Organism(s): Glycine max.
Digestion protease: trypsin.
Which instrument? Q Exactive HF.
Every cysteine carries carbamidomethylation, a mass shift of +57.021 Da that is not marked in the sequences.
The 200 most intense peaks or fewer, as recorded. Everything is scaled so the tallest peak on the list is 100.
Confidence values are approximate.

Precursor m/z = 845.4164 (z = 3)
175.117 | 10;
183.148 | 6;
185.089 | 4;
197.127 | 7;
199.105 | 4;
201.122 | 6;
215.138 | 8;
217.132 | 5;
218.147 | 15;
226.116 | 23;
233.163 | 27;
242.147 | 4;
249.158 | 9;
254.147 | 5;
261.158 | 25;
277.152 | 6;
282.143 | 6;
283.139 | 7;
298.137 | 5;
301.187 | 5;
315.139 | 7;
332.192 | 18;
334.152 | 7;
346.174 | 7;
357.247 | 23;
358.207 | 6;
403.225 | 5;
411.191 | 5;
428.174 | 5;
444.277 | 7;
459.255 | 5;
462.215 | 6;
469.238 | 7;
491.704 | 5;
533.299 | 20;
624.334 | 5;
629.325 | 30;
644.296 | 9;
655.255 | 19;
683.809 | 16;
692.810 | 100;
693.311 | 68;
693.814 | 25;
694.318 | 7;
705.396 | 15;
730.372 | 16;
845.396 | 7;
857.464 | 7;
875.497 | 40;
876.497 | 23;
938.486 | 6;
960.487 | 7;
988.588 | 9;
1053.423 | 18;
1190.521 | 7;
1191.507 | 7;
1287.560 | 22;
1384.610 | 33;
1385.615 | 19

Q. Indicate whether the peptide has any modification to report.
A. None to report.

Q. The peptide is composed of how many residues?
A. 22 residues.

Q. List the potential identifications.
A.
- YLSLFWQLVPPSEEDTPEANAK, 99%

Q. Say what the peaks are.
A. 218.147 y2 | 332.192 y3 | 403.225 y4 | 629.325 y6 | 730.372 y7 | 1190.521 y11 | 1287.560 y12 | 644.296 y12^2+ | 1384.610 y13 | 692.810 y13^2+ | 277.152 b2 | 624.334 b5 | 938.486 b7 | 201.122 y2-NH3 | 683.809 y13-H2O^2+ | 346.174 b3-H2O | 459.255 b4-H2O | 249.158 a2 | 185.089 int(PS) | 197.127 int(VP) | 199.105 int(TP) | 233.163 int(LF-CO) | 242.147 int(QL) | 261.158 int(LF) | 282.143 int(PPS) | 298.137 int(PEA) | 334.152 int(FW) | 655.255 int(PPSEED) | 693.311 y13^2+ isotope | 693.814 y13^2+ 2nd isotope | 694.318 y13^2+ 3rd isotope | 1385.615 y13 isotope

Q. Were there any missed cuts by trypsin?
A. Count: 0.

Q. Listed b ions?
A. b2, b5 and b7.